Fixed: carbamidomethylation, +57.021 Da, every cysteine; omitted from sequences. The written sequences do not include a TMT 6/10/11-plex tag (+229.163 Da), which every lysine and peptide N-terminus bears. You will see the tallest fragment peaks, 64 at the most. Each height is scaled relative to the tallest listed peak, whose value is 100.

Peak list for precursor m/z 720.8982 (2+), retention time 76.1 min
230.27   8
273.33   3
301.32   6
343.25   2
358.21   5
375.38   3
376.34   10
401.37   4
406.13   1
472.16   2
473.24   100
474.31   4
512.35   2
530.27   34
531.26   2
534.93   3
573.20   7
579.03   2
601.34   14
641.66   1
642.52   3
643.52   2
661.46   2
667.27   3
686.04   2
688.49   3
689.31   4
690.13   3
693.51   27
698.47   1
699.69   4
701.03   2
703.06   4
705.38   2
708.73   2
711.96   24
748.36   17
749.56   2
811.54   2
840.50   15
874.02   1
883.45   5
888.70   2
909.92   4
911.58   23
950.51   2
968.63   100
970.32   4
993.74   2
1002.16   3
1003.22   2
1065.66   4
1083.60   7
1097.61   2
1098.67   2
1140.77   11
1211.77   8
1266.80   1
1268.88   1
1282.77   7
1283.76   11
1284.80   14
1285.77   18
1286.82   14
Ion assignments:
  273.33 a1
  301.32 b1
  376.34 y1
  473.24 b3 or y2
  530.27 b4 or y3
  601.34 b5
  693.51 y4
  711.96 precursor-H2O^2+
  748.36 b6
  840.50 y5
  883.45 a7
  911.58 y6 or b7
  968.63 y7
  1083.60 y8
  1140.77 y9
Peptide matches: {"AGDGAFYGPK": "almost certain"}
PTMs: only the fixed ones
Elemental formula: C61[13C]8H103N13[15N]2O18
Monoisotopic mass: 1439.7815 Da
Explained intensity: 68%
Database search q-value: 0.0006
Taxon: Paratrimastix pyriformis
Precursor neutral mass: 1439.782 Da
Stretches of unproven order: G4-A5, Y7-P9

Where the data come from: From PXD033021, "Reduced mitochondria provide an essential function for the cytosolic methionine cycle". The analysed material came from Paratrimastix pyriformis. Sample details: material: cells; tmt channels: differential centrifugation subcellular fractions (LOPIT). The protein sample was treated with trypsin for digestion. Mass spectrometer Orbitrap Fusion, fragmentation CID. Fragment m/z values are accurate only to about 0.5.